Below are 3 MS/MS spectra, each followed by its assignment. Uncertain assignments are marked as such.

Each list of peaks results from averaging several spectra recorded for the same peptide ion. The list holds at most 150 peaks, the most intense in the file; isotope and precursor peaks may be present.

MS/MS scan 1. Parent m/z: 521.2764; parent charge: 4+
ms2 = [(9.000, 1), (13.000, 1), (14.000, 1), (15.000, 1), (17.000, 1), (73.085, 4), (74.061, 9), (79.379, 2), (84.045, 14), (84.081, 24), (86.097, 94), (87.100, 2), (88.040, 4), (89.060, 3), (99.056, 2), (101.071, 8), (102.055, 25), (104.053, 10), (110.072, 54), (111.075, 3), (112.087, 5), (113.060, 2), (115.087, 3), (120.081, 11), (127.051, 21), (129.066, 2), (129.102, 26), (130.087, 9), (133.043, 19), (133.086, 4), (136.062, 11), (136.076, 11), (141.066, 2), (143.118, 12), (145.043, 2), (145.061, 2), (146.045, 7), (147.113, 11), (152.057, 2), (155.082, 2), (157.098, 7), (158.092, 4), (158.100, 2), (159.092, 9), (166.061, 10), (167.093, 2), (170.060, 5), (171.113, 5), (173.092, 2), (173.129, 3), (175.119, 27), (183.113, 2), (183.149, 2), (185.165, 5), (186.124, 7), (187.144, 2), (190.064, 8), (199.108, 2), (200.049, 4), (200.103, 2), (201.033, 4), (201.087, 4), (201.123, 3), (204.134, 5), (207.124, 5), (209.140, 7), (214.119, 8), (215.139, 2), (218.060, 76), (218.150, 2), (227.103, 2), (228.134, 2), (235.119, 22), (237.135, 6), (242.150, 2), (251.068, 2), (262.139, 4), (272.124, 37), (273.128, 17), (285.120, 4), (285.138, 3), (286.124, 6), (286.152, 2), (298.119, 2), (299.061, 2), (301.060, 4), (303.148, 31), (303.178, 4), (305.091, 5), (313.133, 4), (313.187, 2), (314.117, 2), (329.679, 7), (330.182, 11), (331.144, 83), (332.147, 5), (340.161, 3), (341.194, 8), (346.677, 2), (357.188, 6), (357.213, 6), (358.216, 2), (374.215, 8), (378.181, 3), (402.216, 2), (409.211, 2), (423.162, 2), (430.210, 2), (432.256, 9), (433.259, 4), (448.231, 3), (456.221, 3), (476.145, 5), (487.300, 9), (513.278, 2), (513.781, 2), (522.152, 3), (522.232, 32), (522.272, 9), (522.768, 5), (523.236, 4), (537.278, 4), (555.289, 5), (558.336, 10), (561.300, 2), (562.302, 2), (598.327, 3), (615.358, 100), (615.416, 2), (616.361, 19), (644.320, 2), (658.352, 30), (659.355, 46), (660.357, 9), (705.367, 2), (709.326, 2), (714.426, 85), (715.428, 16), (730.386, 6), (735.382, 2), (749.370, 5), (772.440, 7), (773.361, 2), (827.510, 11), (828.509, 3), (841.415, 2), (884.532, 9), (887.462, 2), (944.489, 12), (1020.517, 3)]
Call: ERTKPHVN[Deamidated]VGTIGHVDHGK, strong
Mods: deamidation on N8
Monoisotopic mass: 2081.0766 Da
Intensity explained: 26%
Stretches of unproven order: E1-R2, T3-V9, G10-I12
Peaks accounted for: 74.061 = y1²⁺ | 84.045 = E-H2O immonium | 84.081 = K-NH3 immonium | 86.097 = L/I immonium | 87.100 = L/I immonium+i | 88.040 = D immonium | 102.055 = a1 | 110.072 = H immonium | 111.075 = H immonium+i | 112.087 = R-NH3 immonium | 129.102 = y1-H2O | 130.087 = y1-NH3 | 147.113 = y1 | 186.124 = y2-H2O | 204.134 = y2 | 272.124 = int. N[Deamidated]VG | 273.128 = int. N[Deamidated]VG+i | 286.152 = b2 | 341.194 = y3 | 346.677 = y6²⁺ | 456.221 = y4 | 537.278 = y5-H2O | 555.289 = y5 | 749.370 = y7 | 1020.517 = y10

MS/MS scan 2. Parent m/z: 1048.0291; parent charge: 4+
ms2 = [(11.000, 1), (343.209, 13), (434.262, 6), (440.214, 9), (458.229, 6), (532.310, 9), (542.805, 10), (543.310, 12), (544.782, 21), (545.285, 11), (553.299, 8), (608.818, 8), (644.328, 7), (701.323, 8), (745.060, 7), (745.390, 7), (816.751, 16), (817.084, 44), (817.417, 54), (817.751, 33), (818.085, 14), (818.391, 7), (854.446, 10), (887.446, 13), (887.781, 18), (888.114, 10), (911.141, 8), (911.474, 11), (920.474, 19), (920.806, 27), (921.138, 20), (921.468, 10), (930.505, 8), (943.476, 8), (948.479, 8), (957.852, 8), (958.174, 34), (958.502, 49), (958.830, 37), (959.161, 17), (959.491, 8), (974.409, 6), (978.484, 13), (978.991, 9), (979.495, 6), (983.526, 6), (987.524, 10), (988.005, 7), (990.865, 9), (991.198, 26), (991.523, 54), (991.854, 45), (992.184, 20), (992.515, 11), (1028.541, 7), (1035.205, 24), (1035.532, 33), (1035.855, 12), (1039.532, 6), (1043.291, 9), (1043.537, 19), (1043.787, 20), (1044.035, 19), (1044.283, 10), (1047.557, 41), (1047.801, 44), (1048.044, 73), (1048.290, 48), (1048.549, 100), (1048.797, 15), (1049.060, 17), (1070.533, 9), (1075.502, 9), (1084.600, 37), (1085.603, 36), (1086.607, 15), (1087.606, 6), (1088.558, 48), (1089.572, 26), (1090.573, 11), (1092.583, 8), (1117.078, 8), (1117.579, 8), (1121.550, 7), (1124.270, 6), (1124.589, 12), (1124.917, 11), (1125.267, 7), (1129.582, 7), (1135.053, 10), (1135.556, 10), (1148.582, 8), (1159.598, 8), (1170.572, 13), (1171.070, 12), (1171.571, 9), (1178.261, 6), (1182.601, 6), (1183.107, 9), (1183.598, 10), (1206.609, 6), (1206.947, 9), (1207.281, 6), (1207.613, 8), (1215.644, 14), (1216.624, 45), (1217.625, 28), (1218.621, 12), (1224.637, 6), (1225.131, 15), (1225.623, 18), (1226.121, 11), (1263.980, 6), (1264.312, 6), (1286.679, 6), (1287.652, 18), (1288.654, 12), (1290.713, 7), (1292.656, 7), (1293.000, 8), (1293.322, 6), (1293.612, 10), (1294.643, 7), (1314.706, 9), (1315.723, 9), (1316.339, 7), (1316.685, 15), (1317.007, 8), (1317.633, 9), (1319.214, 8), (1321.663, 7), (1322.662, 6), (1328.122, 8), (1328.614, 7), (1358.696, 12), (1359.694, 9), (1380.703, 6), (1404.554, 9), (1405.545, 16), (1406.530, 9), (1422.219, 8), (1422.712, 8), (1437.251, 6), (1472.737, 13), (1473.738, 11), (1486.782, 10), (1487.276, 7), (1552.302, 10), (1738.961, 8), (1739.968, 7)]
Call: ELASGLSC[Carbamidomethyl]PVGFKN[Deamidated]GTDGTIKVAIDAIN[Deamidated]AAGAPHC[Carbamidomethyl]FLSVTK, strong
Mods: carbamidomethylation on C8, deamidation on N14, deamidation on N28 and carbamidomethylation on C35
Monoisotopic mass: 4188.0871 Da
Intensity explained: 40%
Stretches of unproven order: E1-L2, S4-G5, L6-C8, P9-F12, N14-I20, I24-D25, A26-N28, C35-L37, S38-K41
Peaks accounted for: 434.262 = y4 | 440.214 = b5-H2O | 458.229 = b5 | 544.782 = y9²⁺ | 545.285 = y9²⁺+i | 553.299 = y16³⁺ | 608.818 = y11²⁺ | 644.328 = y12²⁺ | 745.060 = b22³⁺ | 745.390 = b22³⁺+i | 818.391 = b8 | 854.446 = y7 | 943.476 = y18²⁺ | 948.479 = y28³⁺ | 991.198 = y29³⁺ | 991.523 = y8 | 992.515 = y8+i | 1028.541 = y20²⁺ | 1043.537 = precursor-H2O⁴⁺ | 1043.787 = precursor-NH3⁴⁺ | 1044.035 = precursor-NH3⁴⁺+i | 1044.283 = precursor-NH3⁴⁺+2i | 1048.044 = precursor⁴⁺ | 1048.290 = precursor⁴⁺+i | 1048.549 = precursor⁴⁺+2i | 1048.797 = precursor⁴⁺+3i | 1070.533 = y9-H2O | 1088.558 = y9 | 1089.572 = y9+i | 1090.573 = y9+2i | 1092.583 = y21²⁺ | 1117.078 = b22²⁺ | 1117.579 = b22²⁺+i | 1124.589 = y33³⁺ | 1124.917 = y33³⁺+i | 1125.267 = y33³⁺+2i | 1159.598 = y10 | 1216.624 = y11 | 1217.625 = y11+i | 1218.621 = y11+2i | 1287.652 = y12 | 1288.654 = y12+i | 1292.656 = y38³⁺ | 1293.000 = y38³⁺+i | 1293.322 = y38³⁺+2i | 1293.612 = b26-NH3²⁺ | 1316.339 = y39³⁺ | 1316.685 = y39³⁺+i | 1317.007 = y39³⁺+2i | 1358.696 = y13 | 1359.694 = y13+i | 1422.219 = y28²⁺ | 1422.712 = y28²⁺+i

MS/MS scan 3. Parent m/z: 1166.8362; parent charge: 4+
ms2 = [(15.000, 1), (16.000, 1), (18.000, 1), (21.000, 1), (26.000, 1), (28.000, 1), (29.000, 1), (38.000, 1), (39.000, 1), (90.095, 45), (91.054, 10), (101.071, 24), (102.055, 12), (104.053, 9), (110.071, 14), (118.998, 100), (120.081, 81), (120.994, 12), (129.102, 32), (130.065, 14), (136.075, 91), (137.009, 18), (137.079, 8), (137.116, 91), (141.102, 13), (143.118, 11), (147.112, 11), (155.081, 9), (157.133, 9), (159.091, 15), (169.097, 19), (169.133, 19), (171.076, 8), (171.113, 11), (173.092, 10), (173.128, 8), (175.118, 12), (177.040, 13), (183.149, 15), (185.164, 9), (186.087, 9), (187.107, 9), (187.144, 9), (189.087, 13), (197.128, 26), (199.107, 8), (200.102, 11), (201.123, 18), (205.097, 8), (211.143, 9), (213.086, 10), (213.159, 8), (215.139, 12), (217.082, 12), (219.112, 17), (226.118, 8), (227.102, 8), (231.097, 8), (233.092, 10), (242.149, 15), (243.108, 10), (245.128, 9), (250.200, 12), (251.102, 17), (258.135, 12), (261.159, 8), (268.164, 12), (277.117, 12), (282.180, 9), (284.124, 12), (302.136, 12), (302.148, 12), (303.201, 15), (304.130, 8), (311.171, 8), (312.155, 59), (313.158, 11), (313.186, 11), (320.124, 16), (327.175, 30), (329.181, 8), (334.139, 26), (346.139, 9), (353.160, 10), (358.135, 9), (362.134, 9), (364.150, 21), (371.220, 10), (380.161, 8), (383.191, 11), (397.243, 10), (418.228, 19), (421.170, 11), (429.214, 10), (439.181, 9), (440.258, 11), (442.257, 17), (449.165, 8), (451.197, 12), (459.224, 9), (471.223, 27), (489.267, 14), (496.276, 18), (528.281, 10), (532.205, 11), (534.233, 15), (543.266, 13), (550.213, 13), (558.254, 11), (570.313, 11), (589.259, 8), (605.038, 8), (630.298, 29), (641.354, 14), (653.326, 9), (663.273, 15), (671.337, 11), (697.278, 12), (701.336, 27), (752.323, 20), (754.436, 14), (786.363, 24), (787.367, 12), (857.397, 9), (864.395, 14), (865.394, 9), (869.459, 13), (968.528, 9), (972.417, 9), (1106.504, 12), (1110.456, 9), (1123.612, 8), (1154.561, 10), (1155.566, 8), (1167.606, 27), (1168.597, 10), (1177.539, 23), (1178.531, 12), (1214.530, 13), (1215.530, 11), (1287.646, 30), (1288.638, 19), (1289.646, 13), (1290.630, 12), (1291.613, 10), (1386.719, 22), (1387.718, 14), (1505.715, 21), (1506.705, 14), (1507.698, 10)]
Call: EFGLVYLEGQQPWSLPVDIALPCATQN[Deamidated]ELDVDAAHQLIAN[Deamidated]GVK, weak
Peaks accounted for: 101.071 = Q immonium | 102.055 = a1 | 110.071 = H immonium | 120.081 = F immonium | 129.102 = y1-H2O | 136.075 = Y immonium | 137.079 = Y immonium+i | 147.112 = y1 | 159.091 = W immonium | 277.117 = b2 | 303.201 = y3 | 334.139 = b3 | 418.228 = y4 | 429.214 = b4-H2O | 489.267 = y5 | 528.281 = b5-H2O

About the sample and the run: Sample: Escherichia coli. Acquired with HCD fragmentation.